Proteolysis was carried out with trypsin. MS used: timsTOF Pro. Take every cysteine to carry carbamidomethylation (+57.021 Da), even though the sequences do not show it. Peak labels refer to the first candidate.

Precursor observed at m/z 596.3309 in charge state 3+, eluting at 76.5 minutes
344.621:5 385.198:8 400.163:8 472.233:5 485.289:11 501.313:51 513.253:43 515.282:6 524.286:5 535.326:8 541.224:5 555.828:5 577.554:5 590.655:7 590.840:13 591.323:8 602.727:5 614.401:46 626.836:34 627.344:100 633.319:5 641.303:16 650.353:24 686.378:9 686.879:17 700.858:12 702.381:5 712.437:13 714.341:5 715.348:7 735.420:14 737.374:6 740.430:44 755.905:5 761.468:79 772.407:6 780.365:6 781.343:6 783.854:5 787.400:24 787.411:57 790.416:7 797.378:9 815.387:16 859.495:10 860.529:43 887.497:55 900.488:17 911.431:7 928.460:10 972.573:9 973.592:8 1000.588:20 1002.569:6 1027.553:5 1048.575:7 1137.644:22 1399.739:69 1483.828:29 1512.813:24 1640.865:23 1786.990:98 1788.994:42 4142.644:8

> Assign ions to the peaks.
535.326 = y4, 650.353 = y5, 787.411 = y6, 900.488 = y7, 524.286 = y8++, 627.344 = b5, 740.430 = b6, 887.497 = b7, 1000.588 = b8, 1137.644 = b9, 626.836 = b10++, 1399.739 = b11, 1512.813 = b12, 1640.865 = b13, 633.319 = y5-NH3, 385.198 = y6-H2O++, 515.282 = y8-H2O++, 686.378 = y11-NH3++, 712.437 = a6, 590.655 = p-NH3+++, 1786.990 = p, 400.163 = int. HDF

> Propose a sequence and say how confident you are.
#1 LREDLLFLHDFLQK, probability 0.99